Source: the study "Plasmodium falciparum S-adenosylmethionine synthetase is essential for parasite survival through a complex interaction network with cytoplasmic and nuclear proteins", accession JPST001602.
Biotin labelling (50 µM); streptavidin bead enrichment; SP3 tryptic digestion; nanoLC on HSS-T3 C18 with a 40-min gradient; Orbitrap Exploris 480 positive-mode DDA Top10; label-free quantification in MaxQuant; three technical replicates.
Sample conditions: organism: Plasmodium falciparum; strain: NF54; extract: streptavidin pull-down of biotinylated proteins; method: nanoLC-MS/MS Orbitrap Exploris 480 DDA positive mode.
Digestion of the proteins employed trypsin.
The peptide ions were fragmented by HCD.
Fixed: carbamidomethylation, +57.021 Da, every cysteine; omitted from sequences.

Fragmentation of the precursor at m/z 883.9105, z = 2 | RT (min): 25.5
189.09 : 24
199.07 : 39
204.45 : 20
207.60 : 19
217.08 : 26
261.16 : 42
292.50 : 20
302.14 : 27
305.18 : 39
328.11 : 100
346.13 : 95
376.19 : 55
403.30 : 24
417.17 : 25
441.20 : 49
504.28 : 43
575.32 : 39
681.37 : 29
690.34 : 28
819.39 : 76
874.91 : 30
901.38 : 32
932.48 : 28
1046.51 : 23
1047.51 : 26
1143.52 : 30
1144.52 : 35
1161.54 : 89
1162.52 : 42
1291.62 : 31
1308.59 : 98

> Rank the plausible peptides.
ESELFDNIEDAKDNK - high

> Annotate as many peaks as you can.
* 189.09 = a2
* 199.07 = b2-18
* 217.08 = b2
* 261.16 = y2
* 328.11 = b3-18
* 346.13 = b3
* 376.19 = y3
* 441.20 = b4-18
* 504.28 = y4
* 575.32 = y5
* 690.34 = y6
* 819.39 = y7
* 874.91 = precursor-18(2+)
* 932.48 = y8
* 1046.51 = y9
* 1047.51 = y9 isotope
* 1143.52 = y10-18
* 1144.52 = y10-17
* 1161.54 = y10
* 1308.59 = y11

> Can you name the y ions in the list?
y2, y3, y4, y5, y6, y7, y8, y9, y10 and y11.

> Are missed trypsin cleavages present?
The missed-cleavage count is 1, with no cut after K12.

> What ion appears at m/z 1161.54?
m/z 1161.54: y10, the last 10 residues (DNIEDAKDNK), charge 1+.